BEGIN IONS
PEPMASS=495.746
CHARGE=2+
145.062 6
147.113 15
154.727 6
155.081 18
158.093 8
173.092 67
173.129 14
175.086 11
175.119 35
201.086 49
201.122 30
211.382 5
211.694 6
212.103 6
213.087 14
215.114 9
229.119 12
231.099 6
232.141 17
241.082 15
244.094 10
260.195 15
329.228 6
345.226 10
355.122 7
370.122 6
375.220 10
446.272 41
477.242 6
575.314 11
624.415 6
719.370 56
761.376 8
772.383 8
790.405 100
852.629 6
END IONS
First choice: AEAGSETLGR
ID confidence: high
Modifications: none
Theoretical neutral mass: 989.4778 Da
Explained intensity: 65%
Cleavages seen: 7 of 9
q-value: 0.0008
Species: Homo sapiens
Precursor neutral mass: 989.477 Da
Ion assignments: 175.12 -> y1 | 232.14 -> y2 | 345.23 -> y3 | 446.27 -> y4 | 575.31 -> y5 | 719.37 -> y7 | 790.41 -> y8 | 201.09 -> b2 | 158.09 -> y1-NH3 | 215.11 -> y2-NH3 | 173.09 -> a2 | 145.06 -> internal GS | 213.09 -> internal ET-H2O | 231.10 -> internal ET

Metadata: The biological source of the sample is Homo sapiens. Experimental condition: material: cells; extract: streptavidin pull-down of biotinylated proteins. Digest: trypsin. The mass spectrometer was Q Exactive HF. Multiply charged fragments may be listed at their singly charged m/z, since the data were charge-deconvoluted.